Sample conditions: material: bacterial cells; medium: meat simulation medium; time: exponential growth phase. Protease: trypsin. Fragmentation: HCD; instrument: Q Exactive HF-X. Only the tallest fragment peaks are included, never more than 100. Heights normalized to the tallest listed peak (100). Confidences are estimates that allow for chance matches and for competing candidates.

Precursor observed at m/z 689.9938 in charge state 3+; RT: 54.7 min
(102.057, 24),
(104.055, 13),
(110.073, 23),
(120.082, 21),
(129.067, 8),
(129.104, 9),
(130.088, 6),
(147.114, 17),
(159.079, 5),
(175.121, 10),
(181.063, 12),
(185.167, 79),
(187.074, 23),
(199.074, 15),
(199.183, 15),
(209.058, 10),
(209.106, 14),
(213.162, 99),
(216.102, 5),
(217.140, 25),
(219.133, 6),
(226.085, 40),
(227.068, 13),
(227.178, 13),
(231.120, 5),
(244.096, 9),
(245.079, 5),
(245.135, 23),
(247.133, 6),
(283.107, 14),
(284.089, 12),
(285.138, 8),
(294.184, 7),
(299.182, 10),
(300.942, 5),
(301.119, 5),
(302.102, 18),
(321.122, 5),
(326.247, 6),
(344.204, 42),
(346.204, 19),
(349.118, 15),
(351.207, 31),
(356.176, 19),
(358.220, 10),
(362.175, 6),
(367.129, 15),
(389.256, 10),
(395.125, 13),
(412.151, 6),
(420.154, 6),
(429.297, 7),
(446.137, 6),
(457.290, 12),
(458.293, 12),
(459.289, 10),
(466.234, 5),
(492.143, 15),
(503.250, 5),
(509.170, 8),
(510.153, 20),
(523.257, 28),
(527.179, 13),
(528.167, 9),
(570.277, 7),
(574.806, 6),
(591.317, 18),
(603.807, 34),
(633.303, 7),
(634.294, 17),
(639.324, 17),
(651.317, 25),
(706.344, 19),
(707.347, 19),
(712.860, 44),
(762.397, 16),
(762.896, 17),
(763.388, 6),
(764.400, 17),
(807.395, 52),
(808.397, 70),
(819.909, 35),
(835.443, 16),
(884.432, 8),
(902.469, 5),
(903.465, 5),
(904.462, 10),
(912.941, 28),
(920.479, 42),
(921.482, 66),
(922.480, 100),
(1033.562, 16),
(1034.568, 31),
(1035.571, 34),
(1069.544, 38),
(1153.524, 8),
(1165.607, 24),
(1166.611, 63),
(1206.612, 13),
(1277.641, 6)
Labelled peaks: 147.114: y1 +K, 294.184: y2 +F, 351.207: y3 +G, 466.234: y4 +D, 523.257: y5 +G, 651.317: y6 +Q, 764.400: y7 +I, 835.443: y8 +A, 922.480: y9 +S, 1069.544: y10 +F, 1206.612: y11 +H, 603.807: y11(2+), 1277.641: y12 +A, 639.324: y12(2+), 712.860: y13(2+) +F, 762.397: y14(2+) +V, 819.909: y15(2+) +D, 884.432: y16(2+) +E, 912.941: y17(2+) +G, 244.096: b2 +EN, 301.119: b3 +G, 129.104: y1-H2O, 130.088: y1-NH3, 633.303: y6-H2O, 634.294: y6-NH3, 904.462: y9-H2O, 226.085: b2-H2O, 227.068: b2-NH3, 283.107: b3-H2O, 284.089: b3-NH3, 412.151: b4-H2O, 527.179: b5-H2O, 528.167: b5-NH3, 102.057: a1, 216.102: a2, 302.102: int GED, 356.176: int FAH, 362.175: int DVF, 503.250: int FAHF, 110.073: immonium H, 120.082: immonium F, 762.896: y14(2+) M+1
Top candidate: ENGEDVFAHFSAIQGDGFK (confidence 99%)
Modifications: none | Theoretical neutral mass: 2066.9334 Da | Error: +12.7 ppm | Matched intensity: 41% | Organism: Leuconostoc gelidum | Measured neutral mass: 2066.960 Da
Apparently also in the isolation window: LVMLLTDSDTIR (2+, m/z 688.88): 175.121: y1, 213.162: b2, 344.204: b3, 389.256: y3, 457.290: b4, 591.317: y5, 706.344: y6, 807.395: y7, 920.479: y8, 1033.562: y9